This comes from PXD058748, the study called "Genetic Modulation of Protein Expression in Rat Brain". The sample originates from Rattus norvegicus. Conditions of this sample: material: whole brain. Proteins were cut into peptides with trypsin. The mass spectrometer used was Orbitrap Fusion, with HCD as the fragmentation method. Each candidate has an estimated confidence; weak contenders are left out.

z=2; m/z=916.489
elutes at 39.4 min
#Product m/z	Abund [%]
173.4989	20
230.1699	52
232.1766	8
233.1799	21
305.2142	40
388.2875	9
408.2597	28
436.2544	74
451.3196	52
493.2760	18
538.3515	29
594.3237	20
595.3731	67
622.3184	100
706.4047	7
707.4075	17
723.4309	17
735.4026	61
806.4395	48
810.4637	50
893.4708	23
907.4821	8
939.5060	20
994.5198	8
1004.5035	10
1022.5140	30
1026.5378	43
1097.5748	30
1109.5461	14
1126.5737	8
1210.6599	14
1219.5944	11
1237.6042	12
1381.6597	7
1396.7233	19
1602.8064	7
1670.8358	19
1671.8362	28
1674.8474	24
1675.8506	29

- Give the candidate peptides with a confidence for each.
  [TMTpro]-MGELASESQGSK[TMTpro] [firm, 99%]

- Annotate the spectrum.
  451.3196	y1 +K[TMTpro]
538.3515	y2 +S
595.3731	y3 +G
723.4309	y4 +Q
810.4637	y5 +S
939.5060	y6 +E
1026.5378	y7 +S
1097.5748	y8 +A
1210.6599	y9 +L
1396.7233	y11 +GE
436.2544	b1 +[TMTpro]-M
493.2760	b2 +G
622.3184	b3 +E
735.4026	b4 +L
806.4395	b5 +A
893.4708	b6 +S
1022.5140	b7 +E
1109.5461	b8 +S
1237.6042	b9 +Q
1381.6597	b11 +GS
706.4047	y4-NH3
1004.5035	b7-H2O
1219.5944	b9-H2O
408.2597	a1
594.3237	a3
707.4075	a4
994.5198	a7
907.4821	prec-H2O++
305.2142	tag ion

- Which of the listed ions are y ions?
  y1, y2, y3, y4, y5, y6, y7, y8, y9 and y11.

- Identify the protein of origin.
  BAR/IMD domain-containing adapter protein 2 (Baiap2, Q6GMN2), residues 59 to 70.

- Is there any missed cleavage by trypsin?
  No site was missed.

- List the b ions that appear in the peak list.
  b1, b2, b3, b4, b5, b6, b7, b8, b9 and b11.